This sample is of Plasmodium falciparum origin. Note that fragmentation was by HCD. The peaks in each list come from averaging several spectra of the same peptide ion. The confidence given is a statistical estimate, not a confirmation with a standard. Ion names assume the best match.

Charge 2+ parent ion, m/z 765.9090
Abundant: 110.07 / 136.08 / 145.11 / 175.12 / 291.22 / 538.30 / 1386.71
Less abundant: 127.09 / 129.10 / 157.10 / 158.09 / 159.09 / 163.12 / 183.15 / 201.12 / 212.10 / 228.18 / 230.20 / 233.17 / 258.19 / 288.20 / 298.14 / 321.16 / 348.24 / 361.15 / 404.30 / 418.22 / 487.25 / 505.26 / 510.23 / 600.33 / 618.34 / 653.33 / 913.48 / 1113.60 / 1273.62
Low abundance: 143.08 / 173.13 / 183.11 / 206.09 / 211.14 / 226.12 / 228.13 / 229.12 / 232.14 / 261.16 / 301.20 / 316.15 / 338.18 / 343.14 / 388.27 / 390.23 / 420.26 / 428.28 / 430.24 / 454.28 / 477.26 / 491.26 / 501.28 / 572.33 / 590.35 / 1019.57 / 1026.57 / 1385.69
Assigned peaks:
y(1): 175.12
y(2): 338.18
y(4): 538.30
y(5): 653.33
y(7): 913.48
y(8): 1026.57
y(9): 1113.60
y(10): 1273.62
b(1): 258.19
b(2): 418.22
b(3): 505.26
b(4): 618.34
y(1)-NH3: 158.09
y(2)-NH3: 321.16
b(3)-H2O: 487.25
b(4)-H2O: 600.33
a(1): 230.20
a(2): 390.23
a(3): 477.26
a(4): 590.35
SL-CO internal: 173.13
SL-H2O internal: 183.11
SL internal: 201.12
ID internal: 229.12
LF-CO internal: 233.17
LF internal: 261.16
IDS-H2O internal: 298.14
IDS internal: 316.15
C(+57.02)SL-H2O internal: 343.14
C(+57.02)SL internal: 361.15
Imm-Y: 136.08
cleaved tag: 145.11
Sequences that fit:
#1 (+144.10)-LC(+57.02)SLFIDSLYR (99%)
Modified residues: an iTRAQ 4-plex tag on the N-terminus and carbamidomethylation on C2; Chemical formula: C67[13C]3H111N16[15N]O19S; Calculated monoisotopic mass: 1529.8034 Da; Share of listed intensity explained: 59%; Bonds covered: 8 of 10